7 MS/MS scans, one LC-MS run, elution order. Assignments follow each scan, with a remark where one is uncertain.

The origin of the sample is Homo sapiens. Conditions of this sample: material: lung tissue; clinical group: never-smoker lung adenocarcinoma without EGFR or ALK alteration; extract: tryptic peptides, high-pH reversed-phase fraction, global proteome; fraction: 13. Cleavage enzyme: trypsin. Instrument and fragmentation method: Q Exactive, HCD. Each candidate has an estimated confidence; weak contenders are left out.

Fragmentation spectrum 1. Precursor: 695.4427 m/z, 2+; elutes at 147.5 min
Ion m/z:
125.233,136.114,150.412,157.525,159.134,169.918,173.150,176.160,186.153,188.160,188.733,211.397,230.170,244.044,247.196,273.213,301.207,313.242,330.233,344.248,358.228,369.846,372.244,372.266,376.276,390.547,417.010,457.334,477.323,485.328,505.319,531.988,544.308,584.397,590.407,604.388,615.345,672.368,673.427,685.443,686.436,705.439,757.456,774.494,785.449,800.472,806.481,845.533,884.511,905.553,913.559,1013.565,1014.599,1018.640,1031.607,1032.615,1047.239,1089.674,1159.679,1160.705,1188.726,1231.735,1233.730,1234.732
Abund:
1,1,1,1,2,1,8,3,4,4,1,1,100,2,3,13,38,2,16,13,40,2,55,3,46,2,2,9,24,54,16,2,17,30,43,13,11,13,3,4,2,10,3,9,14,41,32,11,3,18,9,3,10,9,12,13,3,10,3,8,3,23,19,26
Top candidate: K(+229.16)VLDDLTK(+229.16) (weak); (+229.16)-KVLDDLTK(+229.16) (very weak)
Localization is not certain.
Marked peaks for the leading candidate:
m/z 230.170: intact tag
m/z 376.276: y1
m/z 590.407: y3
m/z 800.472: b5
m/z 477.323: y2
m/z 1032.615: y7
m/z 705.439: y4
m/z 1014.599: b7
m/z 913.559: b6
m/z 457.334: b2
m/z 685.443: b4
m/z 686.436: p-H2O++

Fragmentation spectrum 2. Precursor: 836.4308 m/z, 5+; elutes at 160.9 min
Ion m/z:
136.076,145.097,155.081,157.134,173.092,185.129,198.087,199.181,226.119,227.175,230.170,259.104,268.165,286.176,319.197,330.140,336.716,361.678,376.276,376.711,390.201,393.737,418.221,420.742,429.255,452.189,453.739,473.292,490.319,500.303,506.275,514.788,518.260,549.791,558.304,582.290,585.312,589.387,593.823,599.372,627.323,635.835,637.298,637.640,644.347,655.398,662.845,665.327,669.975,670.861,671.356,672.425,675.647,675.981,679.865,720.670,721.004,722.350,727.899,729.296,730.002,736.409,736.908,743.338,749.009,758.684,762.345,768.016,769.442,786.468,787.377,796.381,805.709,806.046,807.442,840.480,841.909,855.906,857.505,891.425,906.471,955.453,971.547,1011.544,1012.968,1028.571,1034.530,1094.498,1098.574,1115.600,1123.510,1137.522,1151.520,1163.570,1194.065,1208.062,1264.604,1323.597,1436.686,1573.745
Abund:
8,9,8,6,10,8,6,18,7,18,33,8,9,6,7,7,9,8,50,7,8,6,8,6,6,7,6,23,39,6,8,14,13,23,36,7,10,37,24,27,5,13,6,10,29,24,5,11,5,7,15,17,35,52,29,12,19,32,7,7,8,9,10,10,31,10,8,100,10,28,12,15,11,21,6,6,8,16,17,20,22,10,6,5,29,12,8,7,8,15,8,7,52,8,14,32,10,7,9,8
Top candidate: (+229.16)-C(+57.02)QFGLAQEC(+57.02)LHHAQDYGGLLLLATASGNANM(+15.99)VNK(+229.16) selected as M+2 (moderate)
Marked peaks:
m/z 768.016: b18+++
m/z 1151.520: b18++
m/z 675.981: b15+++ isotope
m/z 376.276: y1
m/z 490.319: y2
m/z 589.387: y3
m/z 675.647: b15+++
m/z 230.170: intact tag
m/z 1208.062: b19++
m/z 722.350: b4
m/z 749.009: b17+++
m/z 1012.968: b15++
m/z 786.468: y5-CH4SO
m/z 473.292: y2-NH3
m/z 906.471: b6
m/z 806.046: b19+++ isotope
m/z 891.425: b13++
m/z 199.181: int(LL-CO)
m/z 227.175: int(LL)
m/z 857.505: y6-CH4SO
m/z 672.425: y4-CH4SO
m/z 855.906: b12++
m/z 1115.600: y9-CH4SO
m/z 518.260: b2
m/z 787.377: b11++
m/z 1028.571: y8-CH4SO
m/z 665.327: b3
m/z 805.709: b19+++
m/z 173.092: int(AT)
m/z 1264.604: b20++
m/z 955.453: b14++
m/z 268.165: int(LAT-H2O)
m/z 145.097: int(AT-CO)
m/z 1436.686: b10
m/z 259.104: int(SGN)
m/z 136.076: immonium Y
m/z 1163.570: b8
m/z 155.081: int(AT-H2O)
m/z 390.201: b1
m/z 730.002: b16+++
m/z 185.129: int(LA)
m/z 1573.745: b11
m/z 1034.530: b7
m/z 1094.498: b16++
m/z 330.140: int(ASGN)
m/z 452.189: int(HAQD)
m/z 1323.597: b9
m/z 971.547: y7-CH4SO
m/z 286.176: int(LAT)
m/z 157.134: int(LA-CO)

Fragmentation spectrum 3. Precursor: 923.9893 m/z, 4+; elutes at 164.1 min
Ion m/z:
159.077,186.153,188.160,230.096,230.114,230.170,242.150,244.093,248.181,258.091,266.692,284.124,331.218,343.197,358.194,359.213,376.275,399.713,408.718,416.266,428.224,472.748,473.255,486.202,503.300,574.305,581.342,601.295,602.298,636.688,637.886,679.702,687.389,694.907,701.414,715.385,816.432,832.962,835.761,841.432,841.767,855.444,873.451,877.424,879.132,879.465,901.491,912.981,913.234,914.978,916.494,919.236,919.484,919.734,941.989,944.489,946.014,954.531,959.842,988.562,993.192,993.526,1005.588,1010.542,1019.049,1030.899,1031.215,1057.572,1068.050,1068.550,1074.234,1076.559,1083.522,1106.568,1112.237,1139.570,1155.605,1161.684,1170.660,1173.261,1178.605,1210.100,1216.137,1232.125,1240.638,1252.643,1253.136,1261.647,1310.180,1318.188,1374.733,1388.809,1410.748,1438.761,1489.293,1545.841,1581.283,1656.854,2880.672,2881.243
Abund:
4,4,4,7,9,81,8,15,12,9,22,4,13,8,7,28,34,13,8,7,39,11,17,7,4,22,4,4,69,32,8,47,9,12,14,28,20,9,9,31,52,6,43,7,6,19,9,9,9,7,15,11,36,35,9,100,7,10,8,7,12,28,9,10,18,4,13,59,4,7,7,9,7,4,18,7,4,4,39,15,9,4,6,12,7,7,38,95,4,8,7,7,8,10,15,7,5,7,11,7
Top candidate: (+229.16)-ENEITGALLPC(+57.02)LDESRFENLGVSSLGERK(+229.16) selected as M+1 (very strong)
Marked peaks:
m/z 944.489: b7
m/z 1261.647: y20++
m/z 230.170: intact tag
m/z 602.298: b3
m/z 1057.572: b8
m/z 841.767: y20+++ isotope
m/z 679.702: y16+++
m/z 873.451: b6
m/z 1170.660: b9
m/z 1253.136: y20-NH3++
m/z 919.484: p-NH3++++
m/z 919.734: p-NH3++++ isotope
m/z 376.275: y1
m/z 636.688: y15+++
m/z 841.432: y20+++
m/z 359.213: b1
m/z 993.526: y25+++ isotope
m/z 715.385: b4
m/z 266.692: y2++
m/z 574.305: a3
m/z 816.432: b5
m/z 879.465: y21+++ isotope
m/z 1019.049: y16++
m/z 473.255: b2
m/z 1489.293: y25++
m/z 916.494: a7
m/z 244.093: int(NE)
m/z 701.414: y4-NH3
m/z 993.192: y25+++
m/z 694.907: y11++
m/z 919.236: p-H2O++++
m/z 1010.542: y16-NH3++
m/z 1438.761: y24++
m/z 954.531: y15++
m/z 258.091: int(PC(+57.02))
m/z 1076.559: y17++
m/z 832.962: y13++
m/z 230.114: int(TGA)
m/z 1005.588: y7
m/z 687.389: a4
m/z 343.197: int(ITGA)
m/z 637.886: y10++
m/z 242.150: int(GAL)
m/z 1318.188: y21++
m/z 1388.809: y11
m/z 486.202: int(PC(+57.02)LD)
m/z 1252.643: y20-H2O++
m/z 230.096: int(PC(+57.02)-CO)
m/z 1068.550: y17-NH3++ isotope
m/z 946.014: y15-NH3++
m/z 988.562: y7-NH3
m/z 416.266: y5++
m/z 1374.733: y22++
m/z 855.444: b6-H2O
m/z 879.132: y21+++
m/z 581.342: y9++
m/z 159.077: int(TG)
m/z 1161.684: y9
m/z 1068.050: y17-NH3++
m/z 503.300: y7++

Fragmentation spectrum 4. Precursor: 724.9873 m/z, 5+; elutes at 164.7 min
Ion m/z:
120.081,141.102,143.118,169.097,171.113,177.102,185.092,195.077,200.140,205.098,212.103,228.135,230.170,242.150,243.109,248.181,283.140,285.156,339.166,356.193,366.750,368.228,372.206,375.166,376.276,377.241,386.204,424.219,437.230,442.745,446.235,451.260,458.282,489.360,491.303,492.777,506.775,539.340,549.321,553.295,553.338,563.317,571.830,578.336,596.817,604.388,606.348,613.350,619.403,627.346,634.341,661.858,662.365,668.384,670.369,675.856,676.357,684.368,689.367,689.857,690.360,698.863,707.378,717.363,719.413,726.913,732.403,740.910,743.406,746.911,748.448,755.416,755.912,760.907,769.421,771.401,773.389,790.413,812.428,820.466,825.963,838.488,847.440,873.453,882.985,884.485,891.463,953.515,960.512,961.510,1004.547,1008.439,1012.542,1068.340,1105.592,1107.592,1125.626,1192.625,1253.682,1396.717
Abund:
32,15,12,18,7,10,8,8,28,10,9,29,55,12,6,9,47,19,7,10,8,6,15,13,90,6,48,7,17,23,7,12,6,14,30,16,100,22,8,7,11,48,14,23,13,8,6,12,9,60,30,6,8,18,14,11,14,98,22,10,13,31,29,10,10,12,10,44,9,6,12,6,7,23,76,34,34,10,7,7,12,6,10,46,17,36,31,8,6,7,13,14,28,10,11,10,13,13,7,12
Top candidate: (+229.16)-FQEHLQLQNLGINPANIGFSTLTM(+15.99)ESDK(+229.16) selected as M+1 (moderate); (+229.16)-FQEHLQLQNLGINP(+15.99)ANIGFSTLTMESDK(+229.16) selected as M+1 (very weak)
Localization is not certain.
Marked peaks for the leading candidate:
m/z 506.775: b6++
m/z 684.368: b9++
m/z 376.276: y1
m/z 769.421: b11++
m/z 627.346: b8++
m/z 230.170: intact tag
m/z 386.204: b4++
m/z 563.317: b7++
m/z 283.140: int(NPA)
m/z 740.910: b10++
m/z 884.485: b5
m/z 771.401: b4
m/z 120.081: immonium F
m/z 891.463: y6-CH4SO
m/z 491.303: y2
m/z 634.341: b3
m/z 707.378: y4
m/z 228.135: int(NL)
m/z 1012.542: b6
m/z 200.140: int(NL-CO)
m/z 760.907: b11-NH3++
m/z 578.336: y3
m/z 442.745: b5++
m/z 689.367: y4-H2O
m/z 285.156: int(NLG)
m/z 169.097: int(PA)
m/z 882.985: b13++
m/z 141.102: int(PA-CO)
m/z 676.357: b9-NH3++ isotope
m/z 1125.626: b7
m/z 1004.547: y7-CH4SO
m/z 1192.625: y9-CH4SO
m/z 143.118: int(LG-CO)
m/z 242.150: int(LQ)
m/z 825.963: b12++
m/z 1396.717: y11-CH4SO
m/z 1105.592: y8-CH4SO
m/z 675.856: b9-NH3++
m/z 732.403: b10-NH3++
m/z 177.102: int(GF-CO)
m/z 205.098: int(GF)
m/z 356.193: int(LQN)
m/z 790.413: y5-CH4SO
m/z 743.406: a4
m/z 212.103: int(NP)
m/z 171.113: int(LG)
m/z 1253.682: b8
m/z 606.348: a3
m/z 377.241: b1
m/z 243.109: int(QN)

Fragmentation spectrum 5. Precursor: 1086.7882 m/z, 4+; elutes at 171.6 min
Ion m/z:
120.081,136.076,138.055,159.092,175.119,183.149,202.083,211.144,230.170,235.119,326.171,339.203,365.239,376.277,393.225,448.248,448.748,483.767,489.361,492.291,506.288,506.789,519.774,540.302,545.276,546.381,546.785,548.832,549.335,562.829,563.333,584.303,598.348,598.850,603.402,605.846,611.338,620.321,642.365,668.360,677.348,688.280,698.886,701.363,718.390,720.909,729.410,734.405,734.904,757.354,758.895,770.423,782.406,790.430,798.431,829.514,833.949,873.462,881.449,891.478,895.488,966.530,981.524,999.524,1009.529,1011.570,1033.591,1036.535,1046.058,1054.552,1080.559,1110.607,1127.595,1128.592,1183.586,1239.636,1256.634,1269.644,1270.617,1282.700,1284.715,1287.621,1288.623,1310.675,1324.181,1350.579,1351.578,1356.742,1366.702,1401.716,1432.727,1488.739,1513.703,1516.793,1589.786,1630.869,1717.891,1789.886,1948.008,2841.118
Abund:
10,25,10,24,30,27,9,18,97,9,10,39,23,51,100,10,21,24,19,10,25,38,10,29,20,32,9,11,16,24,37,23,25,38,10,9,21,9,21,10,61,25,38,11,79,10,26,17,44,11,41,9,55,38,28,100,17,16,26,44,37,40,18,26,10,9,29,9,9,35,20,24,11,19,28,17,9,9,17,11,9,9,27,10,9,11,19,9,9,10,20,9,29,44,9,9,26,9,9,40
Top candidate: (+229.16)-QGFDITYESNEWDTEPLQVFVVPHSHNDPGWLK(+229.16) selected as M+1 (weak); (+229.16)-QGFDITYESNEWDTEPLQ(+0.98)VFVVPHSHNDPGWLK(+229.16) (very weak)
A deamidated peptide is hard to tell from a heavier isotope of the unmodified one.
Marked peaks for the leading candidate:
m/z 829.514: y5
m/z 230.170: intact tag
m/z 677.348: b4
m/z 376.277: y1
m/z 891.478: b6
m/z 1516.793: y11
m/z 758.895: y11++
m/z 339.203: int(PLQ)
m/z 790.430: b5
m/z 1054.552: b7
m/z 1513.703: b11
m/z 1183.586: b8
m/z 688.280: int(PHSHND)
m/z 136.076: immonium Y
m/z 159.092: immonium W
m/z 489.361: y2
m/z 1270.617: b9
m/z 873.462: b6-H2O
m/z 701.363: y10-H2O++
m/z 120.081: immonium F
m/z 1401.716: y10-H2O
m/z 1036.535: b7-H2O

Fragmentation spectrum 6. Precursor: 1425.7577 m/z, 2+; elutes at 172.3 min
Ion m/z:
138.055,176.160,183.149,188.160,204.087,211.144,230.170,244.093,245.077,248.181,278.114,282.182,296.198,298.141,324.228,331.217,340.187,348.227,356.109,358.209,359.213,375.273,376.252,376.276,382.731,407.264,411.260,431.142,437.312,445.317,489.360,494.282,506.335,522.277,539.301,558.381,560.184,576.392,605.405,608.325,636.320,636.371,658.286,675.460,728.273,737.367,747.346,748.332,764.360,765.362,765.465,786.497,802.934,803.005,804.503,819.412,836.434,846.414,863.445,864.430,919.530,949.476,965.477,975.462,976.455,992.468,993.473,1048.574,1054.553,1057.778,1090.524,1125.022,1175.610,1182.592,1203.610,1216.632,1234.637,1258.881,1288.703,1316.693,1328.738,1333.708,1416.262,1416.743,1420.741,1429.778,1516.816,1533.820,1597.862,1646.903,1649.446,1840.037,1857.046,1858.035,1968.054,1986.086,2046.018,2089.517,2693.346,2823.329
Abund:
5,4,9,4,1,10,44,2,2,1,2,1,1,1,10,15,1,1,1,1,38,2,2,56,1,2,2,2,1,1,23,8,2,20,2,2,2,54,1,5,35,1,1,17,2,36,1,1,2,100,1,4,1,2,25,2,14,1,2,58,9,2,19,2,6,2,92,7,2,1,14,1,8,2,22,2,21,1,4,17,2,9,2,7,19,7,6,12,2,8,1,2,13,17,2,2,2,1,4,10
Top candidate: (+229.16)-EYNEVEPIILSVGEEDEVSIK(+229.16) selected as M+1 (very strong)
Marked peaks:
m/z 765.362: b4
m/z 993.473: b6
m/z 864.430: b5
m/z 376.276: y1
m/z 576.392: y3
m/z 230.170: intact tag
m/z 359.213: b1
m/z 737.367: a4
m/z 636.320: b3
m/z 804.503: y5
m/z 489.360: y2
m/z 1203.610: b8
m/z 1234.637: y9
m/z 522.277: b2
m/z 1420.741: y11
m/z 965.477: a6
m/z 675.460: y4
m/z 1858.035: y15 isotope
m/z 1316.693: b9
m/z 331.217: a1
m/z 1090.524: b7
m/z 836.434: a5
m/z 1857.046: y15
m/z 1533.820: y12
m/z 324.228: int(PII)
m/z 211.144: int(PI)
m/z 183.149: int(PI-CO)
m/z 919.530: y6
m/z 1333.708: y10
m/z 1646.903: y13
m/z 494.282: a2
m/z 1175.610: a8
m/z 1048.574: y7
m/z 1416.743: p-NH3++
m/z 1429.778: b10
m/z 1516.816: b11
m/z 976.455: b6-NH3
m/z 608.325: a3
m/z 786.497: y5-H2O
m/z 1288.703: a9
m/z 975.462: b6-H2O
m/z 1216.632: y9-H2O
m/z 1597.862: b12-H2O
m/z 2046.018: b16
m/z 1416.262: p-H2O++
m/z 558.381: y3-H2O
m/z 1986.086: y16
m/z 431.142: int(GEED)
m/z 244.093: int(NE)
m/z 245.077: int(ED)
m/z 278.114: int(YN)
m/z 748.332: b4-NH3
m/z 437.312: int(PIIL)
m/z 846.414: b5-H2O
m/z 340.187: int(EPI)
m/z 747.346: b4-H2O

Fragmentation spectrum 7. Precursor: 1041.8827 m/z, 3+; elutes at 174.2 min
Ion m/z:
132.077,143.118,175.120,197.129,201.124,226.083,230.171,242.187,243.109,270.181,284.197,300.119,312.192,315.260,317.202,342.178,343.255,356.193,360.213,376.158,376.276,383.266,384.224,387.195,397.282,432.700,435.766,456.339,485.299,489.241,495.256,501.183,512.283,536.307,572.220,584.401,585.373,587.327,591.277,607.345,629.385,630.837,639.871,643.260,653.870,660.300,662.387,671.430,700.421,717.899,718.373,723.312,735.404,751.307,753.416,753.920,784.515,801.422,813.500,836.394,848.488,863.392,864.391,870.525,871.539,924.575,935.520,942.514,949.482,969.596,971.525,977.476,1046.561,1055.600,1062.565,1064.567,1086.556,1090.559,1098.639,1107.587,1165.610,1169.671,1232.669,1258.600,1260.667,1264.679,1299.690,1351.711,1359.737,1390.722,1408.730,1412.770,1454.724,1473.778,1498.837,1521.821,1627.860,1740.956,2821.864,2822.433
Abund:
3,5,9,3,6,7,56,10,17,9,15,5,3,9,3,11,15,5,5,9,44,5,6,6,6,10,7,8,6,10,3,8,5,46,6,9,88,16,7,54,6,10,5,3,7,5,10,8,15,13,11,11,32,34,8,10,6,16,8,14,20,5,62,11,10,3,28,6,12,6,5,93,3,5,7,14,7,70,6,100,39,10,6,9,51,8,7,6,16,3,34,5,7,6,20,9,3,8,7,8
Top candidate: (+229.16)-SALQAIGVEAHQAVM(+15.99)IGDDIVGDVGGAQR selected as M+1 (strong)
Marked peaks:
m/z 977.476: y19++
m/z 230.171: intact tag
m/z 587.327: y6
m/z 700.421: b5
m/z 836.394: y17-NH3++
m/z 717.899: b12++
m/z 870.525: b7
m/z 1169.671: b10
m/z 753.920: b13++ isotope
m/z 175.120: y1
m/z 1258.600: y13
m/z 813.500: b6
m/z 753.416: b13++
m/z 1086.556: y11
m/z 653.870: b11++
m/z 1454.724: y15-CH4SO
m/z 629.385: b4
m/z 1098.639: b9
m/z 969.596: b8
m/z 971.525: y10
m/z 317.202: b1